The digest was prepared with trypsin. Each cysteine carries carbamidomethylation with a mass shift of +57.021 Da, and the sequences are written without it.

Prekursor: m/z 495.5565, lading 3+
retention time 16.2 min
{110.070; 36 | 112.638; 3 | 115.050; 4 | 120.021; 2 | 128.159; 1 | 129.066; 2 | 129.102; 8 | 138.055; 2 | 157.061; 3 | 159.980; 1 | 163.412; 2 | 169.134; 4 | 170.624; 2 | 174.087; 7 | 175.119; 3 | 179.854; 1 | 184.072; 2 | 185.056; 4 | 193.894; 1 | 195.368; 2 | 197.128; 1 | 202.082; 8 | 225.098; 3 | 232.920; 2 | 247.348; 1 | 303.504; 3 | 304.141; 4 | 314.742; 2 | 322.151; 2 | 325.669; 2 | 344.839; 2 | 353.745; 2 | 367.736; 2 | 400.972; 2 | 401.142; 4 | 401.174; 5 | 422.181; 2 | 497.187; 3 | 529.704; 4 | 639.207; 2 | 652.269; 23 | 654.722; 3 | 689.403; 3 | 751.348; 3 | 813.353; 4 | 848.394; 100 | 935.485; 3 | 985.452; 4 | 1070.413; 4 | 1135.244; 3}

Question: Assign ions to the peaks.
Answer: 175.119 (y1 +R), 422.181 (y3 +SC), 652.269 (y5 +TE), 751.348 (y6 +V), 848.394 (y7 +P), 985.452 (y8 +H), 202.082 (b2 +NS), 184.072 (b2-H2O), 185.056 (b2-NH3), 174.087 (a2), 169.134 (int PV-CO), 197.128 (int PV), 225.098 (int SH), 304.141 (int PSH-H2O), 322.151 (int PSH), 110.070 (H immonium)

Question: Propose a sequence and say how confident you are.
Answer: NSNPSHPVTESCR
Assignment confidence: 0.99
Close rivals: none